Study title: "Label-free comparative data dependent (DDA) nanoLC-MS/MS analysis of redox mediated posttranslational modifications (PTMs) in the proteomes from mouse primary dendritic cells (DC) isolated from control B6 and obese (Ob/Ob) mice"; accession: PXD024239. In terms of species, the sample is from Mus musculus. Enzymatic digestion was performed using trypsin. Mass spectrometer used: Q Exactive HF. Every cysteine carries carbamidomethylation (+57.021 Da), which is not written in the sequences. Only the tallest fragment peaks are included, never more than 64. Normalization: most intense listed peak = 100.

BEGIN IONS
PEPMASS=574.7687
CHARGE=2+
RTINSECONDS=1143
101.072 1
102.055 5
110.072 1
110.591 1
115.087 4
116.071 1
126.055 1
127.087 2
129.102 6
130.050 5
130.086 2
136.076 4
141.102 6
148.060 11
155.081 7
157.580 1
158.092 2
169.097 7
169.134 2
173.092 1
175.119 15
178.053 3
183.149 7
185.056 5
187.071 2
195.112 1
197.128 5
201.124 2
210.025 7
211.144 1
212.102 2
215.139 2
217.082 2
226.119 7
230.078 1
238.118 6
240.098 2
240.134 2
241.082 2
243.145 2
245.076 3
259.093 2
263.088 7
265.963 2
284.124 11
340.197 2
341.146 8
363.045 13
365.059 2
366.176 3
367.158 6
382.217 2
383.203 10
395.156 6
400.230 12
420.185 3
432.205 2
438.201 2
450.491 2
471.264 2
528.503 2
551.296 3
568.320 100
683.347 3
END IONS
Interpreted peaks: y1 at 175.119; y3 at 400.230; y4 at 471.264; y5 at 568.320; y6 at 683.347; b2 at 241.082; b4 at 395.156; y1-NH3 at 158.092; y3-H2O at 382.217; y3-NH3 at 383.203; y5-NH3 at 551.296; a4 at 367.158; internal GP-CO at 127.087; internal PA-CO at 141.102; internal GP at 155.081; internal PA at 169.097; internal EG at 187.071; internal PQ at 226.119; internal EGP at 284.124; internal GPAD at 341.146; imm Q at 101.072; imm E at 102.055
Rank 1: (pyro)-QEGPADPAPQR
How sure: very strong, 99%
Modified residues: cyclisation to pyroglutamate on the N-terminus
Chemical formula: C48H73N15O18
Monoisotopic mass: 1147.5258 Da
Explained intensity: 62%
Cleavages seen: 7 of 10
Protein: ATP-dependent RNA helicase DDX54 (Ddx54, Q8K4L0)
Taxon: Mus musculus
Precursor neutral mass: 1147.523 Da